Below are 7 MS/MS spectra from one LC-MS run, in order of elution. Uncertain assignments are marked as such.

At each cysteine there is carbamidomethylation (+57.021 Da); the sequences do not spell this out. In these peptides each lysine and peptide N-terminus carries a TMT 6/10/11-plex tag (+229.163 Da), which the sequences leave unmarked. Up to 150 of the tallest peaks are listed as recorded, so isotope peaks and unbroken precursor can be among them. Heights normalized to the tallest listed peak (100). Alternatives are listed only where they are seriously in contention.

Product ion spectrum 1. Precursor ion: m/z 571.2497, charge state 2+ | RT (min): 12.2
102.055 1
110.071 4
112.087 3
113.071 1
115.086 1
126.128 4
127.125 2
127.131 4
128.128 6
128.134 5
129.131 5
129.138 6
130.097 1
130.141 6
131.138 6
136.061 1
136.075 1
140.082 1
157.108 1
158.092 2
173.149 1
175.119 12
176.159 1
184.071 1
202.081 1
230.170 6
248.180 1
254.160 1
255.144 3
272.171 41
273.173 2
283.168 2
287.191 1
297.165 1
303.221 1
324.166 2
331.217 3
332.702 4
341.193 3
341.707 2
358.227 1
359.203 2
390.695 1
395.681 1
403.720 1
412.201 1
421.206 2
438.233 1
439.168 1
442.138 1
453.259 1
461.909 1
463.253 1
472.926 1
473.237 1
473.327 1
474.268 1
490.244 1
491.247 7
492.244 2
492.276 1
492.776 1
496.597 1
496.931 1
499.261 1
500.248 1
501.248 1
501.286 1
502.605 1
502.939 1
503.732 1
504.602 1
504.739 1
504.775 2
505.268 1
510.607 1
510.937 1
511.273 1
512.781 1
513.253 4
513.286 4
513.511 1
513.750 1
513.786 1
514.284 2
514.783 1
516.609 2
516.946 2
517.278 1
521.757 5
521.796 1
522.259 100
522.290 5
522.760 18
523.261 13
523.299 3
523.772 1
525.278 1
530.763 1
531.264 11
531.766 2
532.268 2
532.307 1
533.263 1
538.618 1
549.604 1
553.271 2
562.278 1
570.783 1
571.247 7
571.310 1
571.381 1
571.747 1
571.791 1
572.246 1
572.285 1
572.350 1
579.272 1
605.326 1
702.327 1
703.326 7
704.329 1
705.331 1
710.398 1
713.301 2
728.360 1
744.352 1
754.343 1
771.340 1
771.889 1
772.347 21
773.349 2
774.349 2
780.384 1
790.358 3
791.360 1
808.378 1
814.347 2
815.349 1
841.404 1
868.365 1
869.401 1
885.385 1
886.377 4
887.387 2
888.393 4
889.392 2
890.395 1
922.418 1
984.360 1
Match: TCPDS(ph)PR
Estimated probability: 99%
Explained intensity: 69% | Protein match: Rho guanine nucleotide exchange factor 9 (arhgef9b, A0A8M9QB25)
Identified fragments:
112.087 → Imm-R-NH3
126.128 → reporter ion
127.125 → reporter ion
127.131 → reporter ion
128.128 → reporter ion
128.134 → reporter ion
129.131 → reporter ion
129.138 → reporter ion
130.141 → reporter ion
131.138 → reporter ion
157.108 → y1-H2O
158.092 → y1-NH3
175.119 → y1
230.170 → tag ion
254.160 → y2-H2O
255.144 → y2-NH3
272.171 → y2
273.173 → y2 13C
303.221 → a1
331.217 → b1
341.193 → y3-H3PO4
439.168 → y3
463.253 → a2
473.237 → b2-H2O
491.247 → b2
522.259 → p-H3PO4^2
522.760 → p-H3PO4^2 13C
523.261 → p-H3PO4^2 13C2
553.271 → y5-H3PO4
571.247 → p^2
571.747 → p^2 13C
572.246 → p^2 13C2
703.326 → b4
704.329 → b4 13C
705.331 → b4 13C2
713.301 → y6-H3PO4
772.347 → b5-H3PO4
773.349 → b5-H3PO4 13C
774.349 → b5-H3PO4 13C2
869.401 → b6-H3PO4

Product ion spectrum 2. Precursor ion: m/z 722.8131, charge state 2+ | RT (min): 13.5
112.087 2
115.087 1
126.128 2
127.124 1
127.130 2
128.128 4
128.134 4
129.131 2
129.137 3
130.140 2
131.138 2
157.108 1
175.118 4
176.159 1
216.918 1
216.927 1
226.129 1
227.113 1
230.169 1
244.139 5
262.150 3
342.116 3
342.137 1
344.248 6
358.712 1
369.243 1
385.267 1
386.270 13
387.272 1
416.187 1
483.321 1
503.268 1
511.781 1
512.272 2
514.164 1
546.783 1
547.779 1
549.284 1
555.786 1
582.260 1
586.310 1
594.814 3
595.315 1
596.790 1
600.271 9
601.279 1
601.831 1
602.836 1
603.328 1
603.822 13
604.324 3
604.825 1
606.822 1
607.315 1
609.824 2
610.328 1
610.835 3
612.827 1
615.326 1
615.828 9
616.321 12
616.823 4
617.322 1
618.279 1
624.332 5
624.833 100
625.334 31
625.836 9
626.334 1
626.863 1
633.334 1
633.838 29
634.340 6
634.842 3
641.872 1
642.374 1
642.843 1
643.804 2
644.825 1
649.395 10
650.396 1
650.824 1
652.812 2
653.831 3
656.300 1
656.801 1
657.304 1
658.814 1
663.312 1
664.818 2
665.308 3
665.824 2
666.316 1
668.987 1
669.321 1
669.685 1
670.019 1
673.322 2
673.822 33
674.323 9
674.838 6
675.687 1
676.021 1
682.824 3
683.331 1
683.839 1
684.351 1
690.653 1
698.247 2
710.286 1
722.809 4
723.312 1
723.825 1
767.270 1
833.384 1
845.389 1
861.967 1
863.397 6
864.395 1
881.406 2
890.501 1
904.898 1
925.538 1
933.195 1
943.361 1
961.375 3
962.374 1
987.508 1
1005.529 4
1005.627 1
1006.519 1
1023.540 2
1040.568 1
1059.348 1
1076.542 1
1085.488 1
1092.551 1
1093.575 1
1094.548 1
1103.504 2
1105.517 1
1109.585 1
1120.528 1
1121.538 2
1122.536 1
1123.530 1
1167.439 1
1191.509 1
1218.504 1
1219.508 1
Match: RPPS(ph)PSGDS(ph)R
Estimated probability: 90%
Explained intensity: 29% | Protein match: Tight junction protein ZO-2b isoform X1 (tjp2b, A0AB32U188)
Identified fragments:
112.087 → Imm-R-NH3
126.128 → reporter ion
127.124 → reporter ion
127.130 → reporter ion
128.128 → reporter ion
128.134 → reporter ion
129.131 → reporter ion
129.137 → reporter ion
130.140 → reporter ion
131.138 → reporter ion
157.108 → y1-H2O
175.118 → y1
230.169 → tag ion
244.139 → y2-H3PO4
342.116 → y2
386.270 → b1
387.272 → b1 13C
416.187 → y4-H3PO4
483.321 → b2
503.268 → b8-H3PO4^2
514.164 → y4
600.271 → y6-H3PO4
601.279 → y6-H3PO4 13C
649.395 → b4-H3PO4
650.396 → b4-H3PO4 13C
673.822 → p-H3PO4^2
674.323 → p-H3PO4^2 13C
698.247 → y6
722.809 → p^2
723.312 → p^2 13C
767.270 → y7-H3PO4
890.501 → b7-H3PO4
961.375 → y9-H3PO4
962.374 → y9-H3PO4 13C
1005.529 → b8-H3PO4
1059.348 → y9
1085.488 → b8-H2O
1103.504 → b8

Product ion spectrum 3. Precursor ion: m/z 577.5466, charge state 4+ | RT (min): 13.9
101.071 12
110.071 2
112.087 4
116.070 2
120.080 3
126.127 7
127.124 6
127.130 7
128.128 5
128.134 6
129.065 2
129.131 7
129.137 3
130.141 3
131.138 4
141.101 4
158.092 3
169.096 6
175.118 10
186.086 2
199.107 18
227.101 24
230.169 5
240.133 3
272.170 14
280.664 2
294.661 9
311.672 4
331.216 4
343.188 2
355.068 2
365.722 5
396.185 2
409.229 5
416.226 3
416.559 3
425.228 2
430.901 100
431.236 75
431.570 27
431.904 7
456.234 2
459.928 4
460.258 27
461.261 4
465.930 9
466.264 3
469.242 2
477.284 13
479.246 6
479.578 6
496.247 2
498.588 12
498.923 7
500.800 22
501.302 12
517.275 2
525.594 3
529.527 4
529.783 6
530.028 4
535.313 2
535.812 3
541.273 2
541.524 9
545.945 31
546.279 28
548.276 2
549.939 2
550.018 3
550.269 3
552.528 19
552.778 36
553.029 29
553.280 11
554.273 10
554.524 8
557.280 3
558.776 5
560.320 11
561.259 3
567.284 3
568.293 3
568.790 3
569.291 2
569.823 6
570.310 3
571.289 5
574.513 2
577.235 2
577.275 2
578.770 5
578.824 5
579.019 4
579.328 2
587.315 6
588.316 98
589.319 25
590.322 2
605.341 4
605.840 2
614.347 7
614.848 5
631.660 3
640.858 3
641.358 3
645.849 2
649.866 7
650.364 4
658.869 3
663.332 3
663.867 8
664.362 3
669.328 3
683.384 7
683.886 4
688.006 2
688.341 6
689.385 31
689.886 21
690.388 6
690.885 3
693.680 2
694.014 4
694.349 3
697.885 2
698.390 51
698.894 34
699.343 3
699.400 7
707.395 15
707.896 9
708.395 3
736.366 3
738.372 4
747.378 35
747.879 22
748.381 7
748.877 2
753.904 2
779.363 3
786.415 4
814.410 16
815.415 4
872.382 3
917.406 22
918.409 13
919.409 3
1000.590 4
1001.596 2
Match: TEQPEPAASS(ph)PHKHPR
Estimated probability: 95%
Explained intensity: 40% | Protein match: RNA polymerase II elongation factor ELL2 (LOC565819, F1RAF7)
Identified fragments:
101.071 → Imm-Q
110.071 → Imm-H
112.087 → Imm-R-NH3
126.127 → reporter ion
127.124 → reporter ion
127.130 → reporter ion
128.128 → reporter ion
128.134 → reporter ion
129.131 → reporter ion
129.137 → reporter ion
130.141 → reporter ion
131.138 → reporter ion
158.092 → y1-NH3
175.118 → y1
230.169 → tag ion
240.133 → internal PAA
272.170 → y2
331.216 → b1
409.229 → y3
460.258 → b2
461.261 → b2 13C
498.588 → y11^3
498.923 → y11^3 13C
500.800 → y6^2
501.302 → y6^2 13C
535.313 → y7-H3PO4^2
535.812 → y7-H3PO4^2 13C
560.320 → a3
570.310 → b3-H2O
571.289 → b3-NH3
588.316 → b3
589.319 → b3 13C
590.322 → b3 13C2
614.347 → y9-H3PO4^2
614.848 → y9-H3PO4^2 13C
649.866 → y10-H3PO4^2
650.364 → y10-H3PO4^2 13C
663.332 → y9^2
698.390 → y11-H3PO4^2
698.894 → y11-H3PO4^2 13C
699.400 → y11-H3PO4^2 13C2
738.372 → y11-H2O^2
747.378 → y11^2
747.879 → y11^2 13C
748.381 → y11^2 13C2
748.877 → y11^2 13C3
786.415 → a5
814.410 → b5
815.415 → b5 13C
1000.590 → y6
1001.596 → y6 13C

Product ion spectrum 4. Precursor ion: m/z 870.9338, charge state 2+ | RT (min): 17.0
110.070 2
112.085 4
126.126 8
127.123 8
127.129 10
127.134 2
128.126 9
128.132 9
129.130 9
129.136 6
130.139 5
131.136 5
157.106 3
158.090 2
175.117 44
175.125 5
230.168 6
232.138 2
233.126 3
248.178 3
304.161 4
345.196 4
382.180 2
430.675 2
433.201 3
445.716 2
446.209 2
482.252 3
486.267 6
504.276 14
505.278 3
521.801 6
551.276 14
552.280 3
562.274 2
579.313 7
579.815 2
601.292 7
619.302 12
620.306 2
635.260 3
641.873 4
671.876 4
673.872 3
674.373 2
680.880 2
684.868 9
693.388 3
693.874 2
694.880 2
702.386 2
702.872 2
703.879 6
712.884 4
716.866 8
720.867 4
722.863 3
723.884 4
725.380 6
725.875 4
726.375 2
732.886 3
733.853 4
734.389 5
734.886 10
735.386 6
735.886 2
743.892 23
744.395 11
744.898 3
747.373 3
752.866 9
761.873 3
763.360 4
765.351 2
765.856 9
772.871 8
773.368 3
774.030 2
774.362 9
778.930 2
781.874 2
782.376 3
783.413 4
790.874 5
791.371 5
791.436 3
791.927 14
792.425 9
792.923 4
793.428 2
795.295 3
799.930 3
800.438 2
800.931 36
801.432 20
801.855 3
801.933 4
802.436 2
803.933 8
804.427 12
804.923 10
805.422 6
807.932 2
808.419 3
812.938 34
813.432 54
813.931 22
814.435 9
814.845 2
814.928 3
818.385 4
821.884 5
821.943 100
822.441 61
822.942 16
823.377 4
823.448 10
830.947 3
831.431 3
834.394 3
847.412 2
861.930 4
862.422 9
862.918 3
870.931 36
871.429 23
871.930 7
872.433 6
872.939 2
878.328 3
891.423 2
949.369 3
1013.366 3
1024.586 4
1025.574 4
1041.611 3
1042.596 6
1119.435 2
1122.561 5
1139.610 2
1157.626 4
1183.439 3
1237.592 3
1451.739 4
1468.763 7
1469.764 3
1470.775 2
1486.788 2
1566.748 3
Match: GRRNTLDDT(ph)LDR
Estimated probability: 65%
Lower-ranked matches: GRRNT(ph)LDDTLDR (prob. 25%)
Protein match: Catenin delta-1 isoform X1 (ctnnd1, A0A8M9Q686)
Identified fragments (top candidate):
112.085 → Imm-R-NH3
126.126 → reporter ion
127.123 → reporter ion
127.129 → reporter ion
127.134 → reporter ion
128.126 → reporter ion
128.132 → reporter ion
129.130 → reporter ion
129.136 → reporter ion
130.139 → reporter ion
131.136 → reporter ion
158.090 → y1-NH3
175.117 → y1
486.267 → y4-H3PO4
521.801 → b7^2
579.313 → b8^2
579.815 → b8^2 13C
601.292 → y5-H3PO4
734.886 → b11-H3PO4^2
735.386 → b11-H3PO4^2 13C
735.886 → b11-H3PO4^2 13C2
821.943 → p-H3PO4^2
822.441 → p-H3PO4^2 13C
822.942 → p-H3PO4^2 13C2
823.448 → p-H3PO4^2 13C3
861.930 → p-H2O^2
862.422 → p-NH3^2
862.918 → p-NH3^2 13C
870.931 → p^2
871.429 → p^2 13C
871.930 → p^2 13C2
872.433 → p^2 13C3
1024.586 → b7-H2O
1025.574 → b7-NH3
1042.596 → b7
1139.610 → b8-H2O
1157.626 → b8
1451.739 → b10
1468.763 → b11-H3PO4
1469.764 → b11-H3PO4 13C
1470.775 → b11-H3PO4 13C2
1566.748 → b11

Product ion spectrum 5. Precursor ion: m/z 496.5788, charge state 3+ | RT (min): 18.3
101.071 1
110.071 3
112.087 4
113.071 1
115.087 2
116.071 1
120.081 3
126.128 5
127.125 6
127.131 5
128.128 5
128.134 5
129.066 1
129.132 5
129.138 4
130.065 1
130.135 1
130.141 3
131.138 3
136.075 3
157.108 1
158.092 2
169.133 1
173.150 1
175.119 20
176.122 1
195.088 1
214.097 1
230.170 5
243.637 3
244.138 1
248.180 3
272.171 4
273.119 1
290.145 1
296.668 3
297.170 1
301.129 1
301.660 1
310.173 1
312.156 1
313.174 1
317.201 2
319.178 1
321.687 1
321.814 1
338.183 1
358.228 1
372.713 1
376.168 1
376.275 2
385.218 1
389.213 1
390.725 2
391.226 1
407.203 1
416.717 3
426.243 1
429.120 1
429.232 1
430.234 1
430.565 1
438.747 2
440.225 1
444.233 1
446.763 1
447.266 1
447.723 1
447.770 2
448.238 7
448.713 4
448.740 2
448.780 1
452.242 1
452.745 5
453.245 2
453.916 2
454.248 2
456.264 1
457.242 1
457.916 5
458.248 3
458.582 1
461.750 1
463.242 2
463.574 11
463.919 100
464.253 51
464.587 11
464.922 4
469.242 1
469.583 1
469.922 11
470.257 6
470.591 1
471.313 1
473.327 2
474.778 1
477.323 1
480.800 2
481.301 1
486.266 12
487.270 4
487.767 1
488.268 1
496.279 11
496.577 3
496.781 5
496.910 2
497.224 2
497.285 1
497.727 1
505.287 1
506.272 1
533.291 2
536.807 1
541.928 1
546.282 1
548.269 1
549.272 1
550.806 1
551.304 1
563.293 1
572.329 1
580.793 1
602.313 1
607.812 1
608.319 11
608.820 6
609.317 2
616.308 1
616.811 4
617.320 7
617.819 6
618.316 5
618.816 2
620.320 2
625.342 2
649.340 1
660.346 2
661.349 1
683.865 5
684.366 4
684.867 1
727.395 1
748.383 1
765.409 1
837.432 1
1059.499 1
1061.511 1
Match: SFS(ph)SQRPVDR
Estimated probability: 85%
Lower-ranked matches: S(ph)FSSQRPVDR (prob. 10%)
Explained intensity: 61% | Protein match: Protein PRRC2C (prrc2c, A0ACD6B7S9)
Identified fragments (top candidate):
101.071 → Imm-Q
112.087 → Imm-R-NH3
120.081 → Imm-F
126.128 → reporter ion
127.125 → reporter ion
127.131 → reporter ion
128.128 → reporter ion
128.134 → reporter ion
129.132 → reporter ion
129.138 → reporter ion
130.135 → reporter ion
130.141 → reporter ion
131.138 → reporter ion
157.108 → y1-H2O
158.092 → y1-NH3
175.119 → y1
176.122 → y1 13C
230.170 → tag ion
243.637 → y4^2
244.138 → y4^2 13C
273.119 → y2-NH3
290.145 → y2
312.156 → internal PVD
313.174 → y5-NH3^2
317.201 → b1
321.687 → y5^2
389.213 → y3
429.232 → y7^2
452.745 → b6-H3PO4^2
453.245 → b6-H3PO4^2 13C
463.919 → p-H3PO4^3
464.253 → p-H3PO4^3 13C
464.587 → p-H3PO4^3 13C2
464.922 → p-H3PO4^3 13C3
469.242 → y4-NH3
486.266 → y4
487.270 → y4 13C
488.268 → y4 13C2
496.577 → p^3
496.910 → p^3 13C
533.291 → b3-H3PO4
550.806 → b8-H3PO4^2
551.304 → b8-H3PO4^2 13C
608.319 → b9-H3PO4^2
608.820 → b9-H3PO4^2 13C
609.317 → b9-H3PO4^2 13C2
620.320 → b4-H3PO4
625.342 → y5-NH3
748.383 → b5-H3PO4

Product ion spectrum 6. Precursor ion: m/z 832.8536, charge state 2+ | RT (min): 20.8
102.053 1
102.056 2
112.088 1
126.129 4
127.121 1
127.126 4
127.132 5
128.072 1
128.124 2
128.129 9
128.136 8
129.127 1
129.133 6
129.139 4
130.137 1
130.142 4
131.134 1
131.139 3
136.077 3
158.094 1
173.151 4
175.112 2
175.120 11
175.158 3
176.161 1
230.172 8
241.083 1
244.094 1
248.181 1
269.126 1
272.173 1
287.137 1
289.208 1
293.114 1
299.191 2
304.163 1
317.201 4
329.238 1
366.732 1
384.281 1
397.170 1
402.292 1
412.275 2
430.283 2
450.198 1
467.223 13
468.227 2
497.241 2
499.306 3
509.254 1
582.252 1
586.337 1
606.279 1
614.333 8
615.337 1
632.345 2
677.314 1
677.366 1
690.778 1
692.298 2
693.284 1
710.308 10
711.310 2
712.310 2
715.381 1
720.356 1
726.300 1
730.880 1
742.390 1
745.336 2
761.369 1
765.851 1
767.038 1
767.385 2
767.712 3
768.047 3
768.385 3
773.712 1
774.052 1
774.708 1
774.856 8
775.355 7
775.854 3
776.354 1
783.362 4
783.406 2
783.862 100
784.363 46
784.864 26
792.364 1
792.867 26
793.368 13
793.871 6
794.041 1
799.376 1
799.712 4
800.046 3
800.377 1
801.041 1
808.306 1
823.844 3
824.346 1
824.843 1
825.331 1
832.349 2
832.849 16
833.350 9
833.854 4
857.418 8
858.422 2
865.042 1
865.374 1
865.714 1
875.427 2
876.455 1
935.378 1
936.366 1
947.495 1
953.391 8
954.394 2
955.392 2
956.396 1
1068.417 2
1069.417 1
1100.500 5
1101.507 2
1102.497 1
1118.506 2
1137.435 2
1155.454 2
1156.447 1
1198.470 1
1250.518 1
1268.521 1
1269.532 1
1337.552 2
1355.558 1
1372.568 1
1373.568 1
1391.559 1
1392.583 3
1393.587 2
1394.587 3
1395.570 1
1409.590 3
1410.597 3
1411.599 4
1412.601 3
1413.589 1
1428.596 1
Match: SIS(ph)DQDQDYER
Estimated probability: 85%
Lower-ranked matches: S(ph)ISDQDQDYER (prob. 10%)
Explained intensity: 68% | Protein match: non-specific serine/threonine protein kinase (cdc42bpb, A0A8M9P2Q2)
Identified fragments (top candidate):
126.129 → reporter ion
127.121 → reporter ion
127.126 → reporter ion
127.132 → reporter ion
128.124 → reporter ion
128.129 → reporter ion
128.136 → reporter ion
129.127 → reporter ion
129.133 → reporter ion
129.139 → reporter ion
130.137 → reporter ion
130.142 → reporter ion
131.134 → reporter ion
131.139 → reporter ion
136.077 → Imm-Y
158.094 → y1-NH3
175.120 → y1
230.172 → tag ion
244.094 → internal DQ
287.137 → y2-NH3
289.208 → a1
293.114 → internal YE
304.163 → y2
317.201 → b1
402.292 → a2
412.275 → b2-H2O
430.283 → b2
450.198 → y3-NH3
467.223 → y3
468.227 → y3 13C
499.306 → b3-H3PO4
582.252 → y4
614.333 → b4-H3PO4
615.337 → b4-H3PO4 13C
692.298 → y5-H2O
693.284 → y5-NH3
710.308 → y5
711.310 → y5 13C
742.390 → b5-H3PO4
783.862 → p-H3PO4^2
784.363 → p-H3PO4^2 13C
784.864 → p-H3PO4^2 13C2
808.306 → y6-NH3
823.844 → p-H2O^2
824.346 → p-H2O^2 13C
824.843 → p-H2O^2 13C2
825.331 → y6
832.849 → p^2
833.350 → p^2 13C
833.854 → p^2 13C2
857.418 → b6-H3PO4
858.422 → b6-H3PO4 13C
935.378 → y7-H2O
936.366 → y7-NH3
953.391 → y7
954.394 → y7 13C
955.392 → y7 13C2
956.396 → y7 13C3
1068.417 → y8
1069.417 → y8 13C
1100.500 → b8-H3PO4
1101.507 → b8-H3PO4 13C
1137.435 → y9-H3PO4
1198.470 → b8
1250.518 → y10-H3PO4

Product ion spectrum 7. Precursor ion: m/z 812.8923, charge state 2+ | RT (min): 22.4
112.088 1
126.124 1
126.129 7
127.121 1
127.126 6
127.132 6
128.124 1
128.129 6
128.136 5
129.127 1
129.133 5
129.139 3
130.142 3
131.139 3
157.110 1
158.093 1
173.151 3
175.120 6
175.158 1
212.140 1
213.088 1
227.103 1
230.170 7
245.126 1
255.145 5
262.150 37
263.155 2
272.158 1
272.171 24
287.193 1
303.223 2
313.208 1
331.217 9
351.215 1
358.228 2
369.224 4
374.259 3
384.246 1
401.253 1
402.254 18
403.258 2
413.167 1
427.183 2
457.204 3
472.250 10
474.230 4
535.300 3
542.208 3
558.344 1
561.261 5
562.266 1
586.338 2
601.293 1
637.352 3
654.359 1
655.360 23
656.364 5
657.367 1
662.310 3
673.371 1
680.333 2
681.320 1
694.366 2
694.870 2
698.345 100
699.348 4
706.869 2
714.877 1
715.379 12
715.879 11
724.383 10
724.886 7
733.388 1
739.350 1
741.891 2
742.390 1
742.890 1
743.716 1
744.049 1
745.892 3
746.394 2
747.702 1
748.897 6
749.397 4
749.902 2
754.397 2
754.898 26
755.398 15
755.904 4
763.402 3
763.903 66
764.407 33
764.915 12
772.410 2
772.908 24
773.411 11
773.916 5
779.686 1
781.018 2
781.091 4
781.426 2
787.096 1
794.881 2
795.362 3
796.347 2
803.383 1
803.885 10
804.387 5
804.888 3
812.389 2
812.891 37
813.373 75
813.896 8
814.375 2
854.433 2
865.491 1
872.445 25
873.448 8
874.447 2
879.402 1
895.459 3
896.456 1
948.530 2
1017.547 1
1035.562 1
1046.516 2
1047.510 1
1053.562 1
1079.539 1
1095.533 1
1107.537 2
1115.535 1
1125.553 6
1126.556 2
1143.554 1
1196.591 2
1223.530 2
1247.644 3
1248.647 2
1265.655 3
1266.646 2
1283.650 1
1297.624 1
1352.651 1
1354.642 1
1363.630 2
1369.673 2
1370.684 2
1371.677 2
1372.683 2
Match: TAPSS(ph)PLTSPDSR
Estimated probability: 99%
Explained intensity: 46% | Protein match: Testis-expressed protein 2 isoform X1 (tex2, A0AC58IZU5)
Identified fragments:
112.088 → Imm-R-NH3
126.124 → reporter ion
126.129 → reporter ion
127.121 → reporter ion
127.126 → reporter ion
127.132 → reporter ion
128.124 → reporter ion
128.129 → reporter ion
128.136 → reporter ion
129.127 → reporter ion
129.133 → reporter ion
129.139 → reporter ion
130.142 → reporter ion
131.139 → reporter ion
157.110 → y1-H2O
158.093 → y1-NH3
175.120 → y1
213.088 → internal PD
230.170 → tag ion
245.126 → y2-NH3
262.150 → y2
263.155 → y2 13C
303.223 → a1
331.217 → b1
374.259 → a2
384.246 → b2-H2O
402.254 → b2
403.258 → b2 13C
457.204 → y4-NH3
474.230 → y4
558.344 → a4
561.261 → y5
562.266 → y5 13C
586.338 → b4
655.360 → b5-H3PO4
656.364 → b5-H3PO4 13C
657.367 → b5-H3PO4 13C2
662.310 → y6
763.903 → p-H3PO4^2
764.407 → p-H3PO4^2 13C
764.915 → p-H3PO4^2 13C2
803.885 → p-H2O^2
804.387 → p-H2O^2 13C
804.888 → p-H2O^2 13C2
812.891 → p^2
854.433 → y8-H2O
865.491 → b7-H3PO4
872.445 → y8
873.448 → y8 13C
874.447 → y8 13C2
1046.516 → b8-H2O
1125.553 → y11-H3PO4
1126.556 → y11-H3PO4 13C
1196.591 → y12-H3PO4
1223.530 → y11
1265.655 → b11-H3PO4
1363.630 → b11

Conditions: The sample was prepared from Danio rerio. The sample: material: liver; extract: IMAC phosphopeptide enrichment; tmt mix: wild type and elovl6 knockout livers. The protease used was trypsin. MS2 spectra: HCD, acquired on Q Exactive Plus.